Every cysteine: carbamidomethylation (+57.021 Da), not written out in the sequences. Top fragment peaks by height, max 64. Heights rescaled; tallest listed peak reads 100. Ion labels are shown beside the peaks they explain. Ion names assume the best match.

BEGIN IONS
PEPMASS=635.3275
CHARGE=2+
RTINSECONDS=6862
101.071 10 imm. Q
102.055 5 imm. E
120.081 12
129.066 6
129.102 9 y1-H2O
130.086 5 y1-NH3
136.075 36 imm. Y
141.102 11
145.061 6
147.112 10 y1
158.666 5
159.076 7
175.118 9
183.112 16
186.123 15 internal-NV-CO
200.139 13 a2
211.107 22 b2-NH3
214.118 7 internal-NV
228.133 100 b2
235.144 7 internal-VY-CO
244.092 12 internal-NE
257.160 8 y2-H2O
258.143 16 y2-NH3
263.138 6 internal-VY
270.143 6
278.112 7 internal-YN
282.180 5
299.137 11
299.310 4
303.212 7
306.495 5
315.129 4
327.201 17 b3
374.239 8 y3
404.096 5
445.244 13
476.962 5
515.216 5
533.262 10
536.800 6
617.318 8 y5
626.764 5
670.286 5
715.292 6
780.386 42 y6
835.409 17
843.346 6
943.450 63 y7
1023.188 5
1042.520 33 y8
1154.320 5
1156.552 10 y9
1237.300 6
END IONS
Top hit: INVYYNEVQK - 0.99
Modifications: none; Elemental formula: C58H88N14O18; Theoretical neutral mass: 1268.6401 Da; Mass error: +0.3 ppm; Share of listed intensity explained: 69%; Bond coverage: 7 of 9; Organism: Brugia malayi; Precursor neutral mass: 1268.640 Da; Order not shown by the fragments: N6-E7, V8-Q9

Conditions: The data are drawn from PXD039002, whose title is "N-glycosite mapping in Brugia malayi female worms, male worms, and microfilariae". Origin (species): Brugia malayi. Sample details: material: whole worms; time: adult male; treatment: PNGase F deglycosylation in 18O water; extract: total tryptic peptides (no enrichment). Cleaved with trypsin. Run on Q Exactive.